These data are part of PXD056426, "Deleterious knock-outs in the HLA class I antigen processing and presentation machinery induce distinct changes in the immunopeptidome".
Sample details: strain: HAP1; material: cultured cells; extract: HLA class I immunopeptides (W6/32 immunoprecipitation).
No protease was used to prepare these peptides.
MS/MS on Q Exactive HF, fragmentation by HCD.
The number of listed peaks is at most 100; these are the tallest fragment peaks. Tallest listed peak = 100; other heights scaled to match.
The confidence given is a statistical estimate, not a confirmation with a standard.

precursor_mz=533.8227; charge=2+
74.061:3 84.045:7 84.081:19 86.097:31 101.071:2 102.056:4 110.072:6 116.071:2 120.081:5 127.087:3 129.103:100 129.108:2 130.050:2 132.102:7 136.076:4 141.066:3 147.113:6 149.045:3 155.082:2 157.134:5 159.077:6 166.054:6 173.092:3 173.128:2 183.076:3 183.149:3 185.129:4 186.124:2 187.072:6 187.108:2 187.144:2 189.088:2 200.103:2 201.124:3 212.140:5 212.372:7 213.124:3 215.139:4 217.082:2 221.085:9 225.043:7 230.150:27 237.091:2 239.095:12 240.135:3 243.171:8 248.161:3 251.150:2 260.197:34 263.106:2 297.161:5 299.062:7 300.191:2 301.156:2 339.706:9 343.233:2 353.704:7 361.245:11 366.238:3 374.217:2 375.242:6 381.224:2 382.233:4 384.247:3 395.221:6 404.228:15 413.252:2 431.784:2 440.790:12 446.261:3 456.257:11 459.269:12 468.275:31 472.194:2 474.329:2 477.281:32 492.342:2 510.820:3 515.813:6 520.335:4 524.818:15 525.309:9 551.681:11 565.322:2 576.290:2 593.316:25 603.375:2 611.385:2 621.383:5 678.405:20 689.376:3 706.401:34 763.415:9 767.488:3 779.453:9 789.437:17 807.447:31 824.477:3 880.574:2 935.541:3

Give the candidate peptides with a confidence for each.
GELRHITKL - 99%

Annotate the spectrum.
* 74.061 = imm. T
* 84.045 = imm. E-H2O
* 84.081 = imm. K-NH3
* 86.097 = imm. L/I
* 102.056 = imm. E
* 110.072 = imm. H
* 132.102 = y1
* 159.077 = a2
* 187.072 = b2
* 187.144 = internal IT-CO
* 212.140 = internal TK-H2O
* 215.139 = internal IT
* 230.150 = internal TK
* 243.171 = y2-NH3
* 251.150 = internal HI
* 260.197 = y2
* 297.161 = b5++
* 343.233 = y3-H2O
* 353.704 = b6++
* 361.245 = y3
* 375.242 = y6-H2O++
* 384.247 = y6++
* 395.221 = b7-H2O++
* 404.228 = b7++
* 431.784 = y7-H2O++
* 440.790 = y7++
* 456.257 = b4
* 459.269 = b8-H2O++
* 468.275 = b8++
* 474.329 = y4
* 520.335 = internal LRHI
* 524.818 = parent-H2O++
* 525.309 = parent-NH3++
* 565.322 = a5
* 576.290 = b5-NH3
* 593.316 = b5
* 611.385 = y5
* 678.405 = a6
* 689.376 = b6-NH3
* 706.401 = b6
* 767.488 = y6
* 779.453 = a7
* 789.437 = b7-H2O
* 807.447 = b7
* 880.574 = y7
* 935.541 = b8

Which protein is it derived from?
SRSF protein kinase 2 (SRPK2, P78362), residues 628 to 636.